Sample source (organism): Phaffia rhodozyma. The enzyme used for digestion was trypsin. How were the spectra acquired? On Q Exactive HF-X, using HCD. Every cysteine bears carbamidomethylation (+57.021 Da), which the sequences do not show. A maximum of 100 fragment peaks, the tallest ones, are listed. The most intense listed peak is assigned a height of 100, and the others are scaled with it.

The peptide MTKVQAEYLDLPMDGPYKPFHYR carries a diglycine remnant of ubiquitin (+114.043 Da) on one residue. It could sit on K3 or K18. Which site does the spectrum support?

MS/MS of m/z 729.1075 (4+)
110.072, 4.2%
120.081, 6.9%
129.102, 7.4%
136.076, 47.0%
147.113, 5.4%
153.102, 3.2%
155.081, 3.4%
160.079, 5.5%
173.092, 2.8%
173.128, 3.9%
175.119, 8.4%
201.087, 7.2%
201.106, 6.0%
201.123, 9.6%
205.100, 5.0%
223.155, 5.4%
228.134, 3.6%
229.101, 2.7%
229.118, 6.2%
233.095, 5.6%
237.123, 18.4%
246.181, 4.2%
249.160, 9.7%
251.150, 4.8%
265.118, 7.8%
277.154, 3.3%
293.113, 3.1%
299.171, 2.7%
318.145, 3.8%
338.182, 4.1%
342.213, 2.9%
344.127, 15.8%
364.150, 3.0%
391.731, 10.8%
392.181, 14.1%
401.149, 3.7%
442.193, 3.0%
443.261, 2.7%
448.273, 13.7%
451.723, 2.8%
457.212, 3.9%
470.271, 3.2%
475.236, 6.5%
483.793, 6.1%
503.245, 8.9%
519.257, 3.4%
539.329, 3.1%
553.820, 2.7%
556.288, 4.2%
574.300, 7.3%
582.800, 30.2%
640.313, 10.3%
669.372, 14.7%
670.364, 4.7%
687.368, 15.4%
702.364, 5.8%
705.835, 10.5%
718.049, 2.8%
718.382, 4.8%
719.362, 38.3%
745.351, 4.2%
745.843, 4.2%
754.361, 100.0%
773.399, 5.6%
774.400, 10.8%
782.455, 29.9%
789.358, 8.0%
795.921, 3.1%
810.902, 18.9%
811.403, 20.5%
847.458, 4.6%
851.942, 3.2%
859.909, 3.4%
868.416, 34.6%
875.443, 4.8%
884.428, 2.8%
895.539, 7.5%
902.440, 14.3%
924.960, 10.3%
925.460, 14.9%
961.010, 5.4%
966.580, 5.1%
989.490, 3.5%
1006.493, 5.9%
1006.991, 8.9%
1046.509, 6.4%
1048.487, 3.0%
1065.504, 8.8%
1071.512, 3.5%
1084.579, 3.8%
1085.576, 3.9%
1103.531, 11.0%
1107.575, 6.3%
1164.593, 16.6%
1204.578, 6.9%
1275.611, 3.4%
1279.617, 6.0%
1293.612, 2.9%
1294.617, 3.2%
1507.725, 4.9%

Result: site K3, MTK(gg)VQAEYLDLPMDGPYKPFHYR. Judged by y_9²⁺ at 582.800, y_12²⁺ at 754.361 and y_14²⁺ at 868.416, the fit is to K3 and not to K18.

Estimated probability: 99%
Fragment ions: 110.072 imm(H); 120.081 imm(F); 136.076 imm(Y); 155.081 int GP; 173.092 int AE-CO; 175.119 y_1; 201.087 int AE; 201.106 int PM-CO; 205.100 a_2; 228.134 int VQ; 229.101 int PM; 229.118 b_3-H2O²⁺; 233.095 b_2; 249.160 int YL-CO; 265.118 int EY-CO; 277.154 int YL; 293.113 int EY; 299.171 int VQA; 318.145 int GPY; 338.182 y_2; 342.213 int K(gg)V; 344.127 int PMD; 364.150 int AEY; 392.181 int YLD; 401.149 int PMDG; 443.261 int TK(gg)V; 451.723 b_7²⁺; 457.212 int DLPM; 470.271 int K(gg)VQ; 475.236 b_3; 503.245 y_12³⁺; 556.288 b_4-H2O; 574.300 b_4; 582.800 y_9²⁺; 640.313 y_10²⁺; 702.364 b_5; 705.835 y_11²⁺; 719.362 y_5; 745.351 y_12-H2O²⁺; 745.843 y_12-NH3²⁺; 754.361 y_12²⁺; 773.399 b_6; 810.902 y_13²⁺; 811.403 y_13²⁺ M+1; 847.458 y_6; 859.909 y_14-NH3²⁺; 868.416 y_14²⁺; 884.428 b_7-H2O; 902.440 b_7; 924.960 y_15²⁺; 925.460 y_15²⁺ M+1; 1006.493 y_16²⁺; 1006.991 y_16²⁺ M+1; 1065.504 b_8; 1107.575 y_8; 1164.593 y_9; 1275.611 b_10-H2O; 1279.617 y_10; 1293.612 b_10; 1294.617 b_10 M+1; 1507.725 y_12